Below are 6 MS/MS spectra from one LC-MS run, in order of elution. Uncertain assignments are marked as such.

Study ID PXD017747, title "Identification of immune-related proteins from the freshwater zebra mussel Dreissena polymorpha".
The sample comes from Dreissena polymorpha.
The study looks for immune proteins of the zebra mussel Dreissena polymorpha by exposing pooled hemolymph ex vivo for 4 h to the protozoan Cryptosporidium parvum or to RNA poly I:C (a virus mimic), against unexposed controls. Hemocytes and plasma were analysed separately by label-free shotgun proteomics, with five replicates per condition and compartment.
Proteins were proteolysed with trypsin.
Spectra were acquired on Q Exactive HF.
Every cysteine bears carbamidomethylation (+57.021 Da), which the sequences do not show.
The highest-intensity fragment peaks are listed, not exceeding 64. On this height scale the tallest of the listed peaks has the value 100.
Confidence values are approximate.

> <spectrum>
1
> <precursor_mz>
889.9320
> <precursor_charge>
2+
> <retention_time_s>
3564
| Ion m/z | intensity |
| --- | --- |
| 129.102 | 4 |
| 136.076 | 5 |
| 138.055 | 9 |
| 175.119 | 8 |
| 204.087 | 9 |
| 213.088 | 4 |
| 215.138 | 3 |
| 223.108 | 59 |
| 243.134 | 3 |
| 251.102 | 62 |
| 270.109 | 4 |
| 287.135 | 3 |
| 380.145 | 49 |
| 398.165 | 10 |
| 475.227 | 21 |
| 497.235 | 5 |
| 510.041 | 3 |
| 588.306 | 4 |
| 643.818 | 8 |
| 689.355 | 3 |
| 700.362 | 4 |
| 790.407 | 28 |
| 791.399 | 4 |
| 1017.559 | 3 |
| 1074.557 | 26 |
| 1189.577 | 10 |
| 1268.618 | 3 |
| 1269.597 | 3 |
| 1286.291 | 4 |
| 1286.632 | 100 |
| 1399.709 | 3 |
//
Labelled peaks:
| m/z | ion |
|---|---|
| 1286.63 | y12 |
| 251.10 | b2 |
| 223.11 | a2 |
| 380.15 | b3 |
| 790.41 | y7 |
| 1074.56 | y10 |
| 475.23 | y4 |
| 398.17 | internal PDGQ |
| 1189.58 | y11 |
| 175.12 | y1 |
| 643.82 | y12++ |
| 136.08 | imm(Y) |
| 497.24 | internal PDGQV |
| 213.09 | internal PD |
| 588.31 | y5 |
| 270.11 | internal PDG |
| 700.36 | y13++ |
| 1399.71 | y13 |
| 1268.62 | y12-H2O |
| 689.36 | y6 |
| 1269.60 | y12-NH3 |
| 215.14 | internal TI |
| 287.14 | y2-NH3 |
| 243.13 | internal EL |
Candidate: SYELPDGQVTTIGNER (fair)

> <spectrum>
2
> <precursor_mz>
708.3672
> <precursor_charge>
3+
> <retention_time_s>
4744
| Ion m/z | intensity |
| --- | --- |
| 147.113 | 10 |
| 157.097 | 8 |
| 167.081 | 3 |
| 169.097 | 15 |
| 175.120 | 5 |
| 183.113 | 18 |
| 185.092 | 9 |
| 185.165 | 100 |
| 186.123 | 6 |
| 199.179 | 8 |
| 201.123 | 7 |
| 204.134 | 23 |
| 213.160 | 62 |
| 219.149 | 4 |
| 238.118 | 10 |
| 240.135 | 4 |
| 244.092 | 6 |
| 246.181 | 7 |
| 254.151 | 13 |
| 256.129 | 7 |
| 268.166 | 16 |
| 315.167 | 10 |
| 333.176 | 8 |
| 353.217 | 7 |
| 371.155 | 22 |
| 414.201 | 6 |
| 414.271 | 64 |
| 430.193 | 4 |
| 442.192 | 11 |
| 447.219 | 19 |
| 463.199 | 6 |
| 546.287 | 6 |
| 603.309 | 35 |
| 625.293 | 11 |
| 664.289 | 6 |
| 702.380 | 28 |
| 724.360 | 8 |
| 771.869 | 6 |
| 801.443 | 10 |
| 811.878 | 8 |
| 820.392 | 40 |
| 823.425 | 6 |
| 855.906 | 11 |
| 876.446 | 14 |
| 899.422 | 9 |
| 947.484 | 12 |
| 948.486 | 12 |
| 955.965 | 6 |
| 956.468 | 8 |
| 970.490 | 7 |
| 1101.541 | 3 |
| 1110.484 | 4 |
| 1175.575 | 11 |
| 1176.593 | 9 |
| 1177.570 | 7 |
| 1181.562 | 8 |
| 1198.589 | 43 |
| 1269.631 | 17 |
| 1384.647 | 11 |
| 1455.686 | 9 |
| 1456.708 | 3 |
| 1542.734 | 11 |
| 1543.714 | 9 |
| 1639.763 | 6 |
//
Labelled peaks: none made
Candidate: no reliable match

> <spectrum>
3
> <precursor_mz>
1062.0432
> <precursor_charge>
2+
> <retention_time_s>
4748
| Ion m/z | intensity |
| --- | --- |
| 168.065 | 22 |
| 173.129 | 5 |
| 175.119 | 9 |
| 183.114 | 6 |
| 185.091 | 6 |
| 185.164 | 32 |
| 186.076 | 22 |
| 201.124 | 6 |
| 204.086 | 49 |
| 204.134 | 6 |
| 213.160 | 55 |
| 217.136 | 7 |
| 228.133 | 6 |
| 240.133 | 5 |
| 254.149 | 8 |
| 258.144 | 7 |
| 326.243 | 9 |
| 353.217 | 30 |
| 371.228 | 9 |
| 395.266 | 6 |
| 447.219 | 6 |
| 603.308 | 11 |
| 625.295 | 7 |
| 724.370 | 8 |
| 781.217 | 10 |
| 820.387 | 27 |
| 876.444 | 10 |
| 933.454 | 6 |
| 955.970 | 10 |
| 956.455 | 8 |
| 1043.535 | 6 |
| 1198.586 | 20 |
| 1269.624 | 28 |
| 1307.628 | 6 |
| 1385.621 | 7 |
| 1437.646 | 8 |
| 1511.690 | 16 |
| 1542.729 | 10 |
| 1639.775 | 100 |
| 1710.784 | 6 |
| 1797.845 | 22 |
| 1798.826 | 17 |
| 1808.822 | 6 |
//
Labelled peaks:
| m/z | ion |
|---|---|
| 1639.78 | y16 |
| 213.16 | b2 |
| 185.16 | a2 |
| 1269.62 | y12 |
| 820.39 | y16++ |
| 1797.85 | y18 |
| 1198.59 | y11 |
| 1542.73 | y15 |
| 955.97 | y19++ |
| 326.24 | b3 |
| 724.37 | y7 |
| 625.30 | y6 |
| 1710.78 | y17 |
| 201.12 | internal IS |
| 395.27 | b4-H2O |
| 185.09 | internal PS |
| 204.13 | y2 |
| 183.11 | internal IS-H2O |
| 173.13 | internal IS-CO |
Candidate: VIISAPSADAPMFVVGVNEGK + a sodium ion in place of a proton (+21.982 Da) (site open) (good)

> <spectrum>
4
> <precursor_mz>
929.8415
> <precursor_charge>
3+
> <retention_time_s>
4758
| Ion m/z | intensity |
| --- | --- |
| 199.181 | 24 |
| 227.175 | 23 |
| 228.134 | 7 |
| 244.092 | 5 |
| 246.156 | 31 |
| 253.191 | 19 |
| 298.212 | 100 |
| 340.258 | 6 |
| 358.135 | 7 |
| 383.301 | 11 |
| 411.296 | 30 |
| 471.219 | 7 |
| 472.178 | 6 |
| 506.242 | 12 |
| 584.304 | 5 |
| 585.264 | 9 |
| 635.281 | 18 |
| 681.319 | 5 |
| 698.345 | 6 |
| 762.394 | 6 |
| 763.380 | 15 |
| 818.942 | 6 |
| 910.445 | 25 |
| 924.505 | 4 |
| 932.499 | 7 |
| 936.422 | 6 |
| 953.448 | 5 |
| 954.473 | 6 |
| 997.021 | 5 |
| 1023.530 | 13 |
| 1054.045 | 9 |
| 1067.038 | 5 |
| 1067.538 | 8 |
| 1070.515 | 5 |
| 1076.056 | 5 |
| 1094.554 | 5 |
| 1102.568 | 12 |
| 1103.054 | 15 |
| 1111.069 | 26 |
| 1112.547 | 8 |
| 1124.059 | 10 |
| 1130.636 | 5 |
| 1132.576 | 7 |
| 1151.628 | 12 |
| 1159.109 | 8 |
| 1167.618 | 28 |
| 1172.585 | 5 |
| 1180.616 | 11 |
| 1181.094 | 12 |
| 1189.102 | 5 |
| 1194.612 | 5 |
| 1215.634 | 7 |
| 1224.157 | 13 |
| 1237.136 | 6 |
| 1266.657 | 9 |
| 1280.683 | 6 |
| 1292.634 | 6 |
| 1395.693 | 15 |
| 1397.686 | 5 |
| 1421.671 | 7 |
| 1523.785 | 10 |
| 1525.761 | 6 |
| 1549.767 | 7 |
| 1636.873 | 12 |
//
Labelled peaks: none made
Candidate: unidentified

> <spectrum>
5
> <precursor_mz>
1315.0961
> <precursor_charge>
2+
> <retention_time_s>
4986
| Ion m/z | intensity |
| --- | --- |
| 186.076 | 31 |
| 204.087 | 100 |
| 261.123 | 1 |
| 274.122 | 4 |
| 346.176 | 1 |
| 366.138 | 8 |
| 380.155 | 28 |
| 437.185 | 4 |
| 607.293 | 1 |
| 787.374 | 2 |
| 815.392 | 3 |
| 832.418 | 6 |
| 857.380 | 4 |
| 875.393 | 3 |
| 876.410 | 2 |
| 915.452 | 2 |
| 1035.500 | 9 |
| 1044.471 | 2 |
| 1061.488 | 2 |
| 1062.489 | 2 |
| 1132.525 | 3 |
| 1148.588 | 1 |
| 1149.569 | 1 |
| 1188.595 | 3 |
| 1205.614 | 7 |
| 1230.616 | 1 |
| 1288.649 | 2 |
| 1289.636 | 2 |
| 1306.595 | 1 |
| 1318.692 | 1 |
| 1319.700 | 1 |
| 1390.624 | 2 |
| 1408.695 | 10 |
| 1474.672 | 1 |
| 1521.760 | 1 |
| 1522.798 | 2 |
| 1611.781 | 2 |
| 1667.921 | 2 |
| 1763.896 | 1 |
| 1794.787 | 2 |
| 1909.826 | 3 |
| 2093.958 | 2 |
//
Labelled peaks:
| m/z | ion |
|---|---|
| 274.12 | b2 |
| 437.19 | b3 |
| 1909.83 | y17 |
| 2093.96 | y19 |
| 1794.79 | y16 |
| 1390.62 | y13 |
| 1306.60 | prec-NH3++ |
| 607.29 | b5 |
Candidate: LCYVALDFEQEMQTAASSSSLEK with a sodium ion in place of a proton (+21.982 Da) (unlocalised) (tentative)

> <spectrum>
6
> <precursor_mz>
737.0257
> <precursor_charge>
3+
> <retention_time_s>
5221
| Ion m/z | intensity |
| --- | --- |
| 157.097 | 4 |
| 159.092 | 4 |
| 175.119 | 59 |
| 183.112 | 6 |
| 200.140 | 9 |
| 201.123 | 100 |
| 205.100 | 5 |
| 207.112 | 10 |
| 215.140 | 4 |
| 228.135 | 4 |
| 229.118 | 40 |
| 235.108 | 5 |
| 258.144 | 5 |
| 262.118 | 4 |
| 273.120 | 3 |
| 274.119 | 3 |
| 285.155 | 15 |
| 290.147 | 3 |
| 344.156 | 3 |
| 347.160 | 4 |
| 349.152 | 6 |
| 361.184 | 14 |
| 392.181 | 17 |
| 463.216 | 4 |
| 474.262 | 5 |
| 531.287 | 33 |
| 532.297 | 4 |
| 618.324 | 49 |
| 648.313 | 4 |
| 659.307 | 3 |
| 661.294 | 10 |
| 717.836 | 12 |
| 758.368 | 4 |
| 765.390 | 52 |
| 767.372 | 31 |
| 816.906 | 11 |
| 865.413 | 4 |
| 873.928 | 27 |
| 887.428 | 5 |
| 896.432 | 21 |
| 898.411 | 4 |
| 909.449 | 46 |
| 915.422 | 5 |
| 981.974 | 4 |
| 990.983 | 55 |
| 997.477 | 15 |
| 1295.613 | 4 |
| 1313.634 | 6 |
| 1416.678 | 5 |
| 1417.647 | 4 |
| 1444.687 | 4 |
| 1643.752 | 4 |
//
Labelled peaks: none made
Candidate: unassigned